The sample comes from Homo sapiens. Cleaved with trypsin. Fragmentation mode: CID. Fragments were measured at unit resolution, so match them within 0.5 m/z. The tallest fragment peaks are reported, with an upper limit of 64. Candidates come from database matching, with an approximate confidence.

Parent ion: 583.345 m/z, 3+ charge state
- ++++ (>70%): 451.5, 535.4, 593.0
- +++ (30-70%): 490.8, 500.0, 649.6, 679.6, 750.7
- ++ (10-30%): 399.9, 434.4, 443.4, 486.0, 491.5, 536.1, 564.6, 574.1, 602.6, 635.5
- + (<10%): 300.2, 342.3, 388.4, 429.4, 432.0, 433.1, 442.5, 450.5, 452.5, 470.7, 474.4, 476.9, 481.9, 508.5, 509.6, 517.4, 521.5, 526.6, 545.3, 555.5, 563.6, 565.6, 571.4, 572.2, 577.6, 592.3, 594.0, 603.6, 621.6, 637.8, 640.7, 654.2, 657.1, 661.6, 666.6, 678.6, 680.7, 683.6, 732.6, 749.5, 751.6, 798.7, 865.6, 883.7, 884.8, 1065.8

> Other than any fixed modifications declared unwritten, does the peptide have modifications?
Yes. Reportable: a TMTpro tag on the N-terminus and a TMTpro tag on K10.

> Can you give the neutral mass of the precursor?
The calculation (m/z − 1.00728) × 3 returns 1747.013 Da.

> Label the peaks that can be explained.
b_3++	342.3
b_4++	399.9
y_1-NH3 or b_5-H2O++	434.4
b_1	442.5
b_5++	443.4
y_1	451.5
y_1 13C	452.5
b_6-H2O++	490.8
b_6++	500.0
b_7++	535.4
b_2	555.5
y_2	564.6
y_2 13C	565.6
b_8++	593.0
b_9++	649.6
y_9++	654.2
y_3-H2O	661.6
y_3	679.6
y_3 13C	680.7
b_3	683.6
y_4-H2O	732.6
y_4	750.7
y_4 13C	751.6
y_7	1065.8

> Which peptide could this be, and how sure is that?
(tmtpro)-HLQDSLADLK(tmtpro) [secure]

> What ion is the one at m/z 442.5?
m/z 442.5, ion b_1, the first residue (H), charge 1+.

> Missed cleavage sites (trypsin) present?
Missed sites: 0.

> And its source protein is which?
Dynamin-binding protein (DNMBP, Q6XZF7), residues 892 to 901.